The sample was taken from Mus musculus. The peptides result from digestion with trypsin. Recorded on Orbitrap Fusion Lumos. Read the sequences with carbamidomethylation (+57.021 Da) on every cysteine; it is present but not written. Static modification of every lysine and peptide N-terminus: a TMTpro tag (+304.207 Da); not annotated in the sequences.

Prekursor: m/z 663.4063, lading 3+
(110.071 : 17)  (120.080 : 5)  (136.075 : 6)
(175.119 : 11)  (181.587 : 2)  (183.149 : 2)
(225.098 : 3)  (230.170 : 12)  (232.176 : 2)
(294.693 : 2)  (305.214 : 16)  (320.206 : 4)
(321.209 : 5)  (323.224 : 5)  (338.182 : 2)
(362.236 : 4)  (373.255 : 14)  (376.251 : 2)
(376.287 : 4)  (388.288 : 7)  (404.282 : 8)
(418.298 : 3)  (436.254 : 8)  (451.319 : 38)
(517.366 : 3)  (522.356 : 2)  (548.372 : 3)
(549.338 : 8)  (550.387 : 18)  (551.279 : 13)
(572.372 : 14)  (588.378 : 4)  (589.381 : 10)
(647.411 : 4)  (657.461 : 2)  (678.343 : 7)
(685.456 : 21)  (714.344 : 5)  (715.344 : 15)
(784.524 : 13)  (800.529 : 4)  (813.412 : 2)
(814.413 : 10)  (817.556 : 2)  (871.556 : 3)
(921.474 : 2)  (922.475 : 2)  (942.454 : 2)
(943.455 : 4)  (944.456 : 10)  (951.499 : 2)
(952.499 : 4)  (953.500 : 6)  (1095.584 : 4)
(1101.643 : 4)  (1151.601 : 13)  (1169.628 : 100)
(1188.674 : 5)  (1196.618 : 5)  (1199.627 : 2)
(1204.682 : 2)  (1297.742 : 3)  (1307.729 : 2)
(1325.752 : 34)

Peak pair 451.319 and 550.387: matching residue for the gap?
The gap amounts to 99.068; the matching residue is valine (V) at residue mass 99.068.

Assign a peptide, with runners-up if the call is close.
1) GPLLVSTESHLVK (near certain, 99%)

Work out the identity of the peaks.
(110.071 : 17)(imm(H))  (120.080 : 5)(?)  (136.075 : 6)(?)
(175.119 : 11)(?)  (181.587 : 2)(?)  (183.149 : 2)(?)
(225.098 : 3)(?)  (230.170 : 12)(?)  (232.176 : 2)(?)
(294.693 : 2)(?)  (305.214 : 16)(tag ion)  (320.206 : 4)(?)
(321.209 : 5)(?)  (323.224 : 5)(?)  (338.182 : 2)(internal-SHL)
(362.236 : 4)(b1)  (373.255 : 14)(?)  (376.251 : 2)(?)
(376.287 : 4)(?)  (388.288 : 7)(?)  (404.282 : 8)(?)
(418.298 : 3)(?)  (436.254 : 8)(?)  (451.319 : 38)(y1)
(517.366 : 3)(?)  (522.356 : 2)(?)  (548.372 : 3)(?)
(549.338 : 8)(?)  (550.387 : 18)(y2)  (551.279 : 13)(?)
(572.372 : 14)(b3)  (588.378 : 4)(?)  (589.381 : 10)(?)
(647.411 : 4)(?)  (657.461 : 2)(a4)  (678.343 : 7)(?)
(685.456 : 21)(b4)  (714.344 : 5)(?)  (715.344 : 15)(?)
(784.524 : 13)(b5)  (800.529 : 4)(y4)  (813.412 : 2)(?)
(814.413 : 10)(?)  (817.556 : 2)(?)  (871.556 : 3)(b6)
(921.474 : 2)(?)  (922.475 : 2)(?)  (942.454 : 2)(?)
(943.455 : 4)(?)  (944.456 : 10)(?)  (951.499 : 2)(?)
(952.499 : 4)(?)  (953.500 : 6)(?)  (1095.584 : 4)(?)
(1101.643 : 4)(b8)  (1151.601 : 13)(?)  (1169.628 : 100)(?)
(1188.674 : 5)(b9)  (1196.618 : 5)(?)  (1199.627 : 2)(?)
(1204.682 : 2)(y8)  (1297.742 : 3)(?)  (1307.729 : 2)(b10-H2O)
(1325.752 : 34)(?)

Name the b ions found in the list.
b1, b3, b4, b5, b6, b8 and b9.

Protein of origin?
Ribosomal RNA-processing protein 7 homolog A (Rrp7a, Q9D1C9), residues 137 to 149.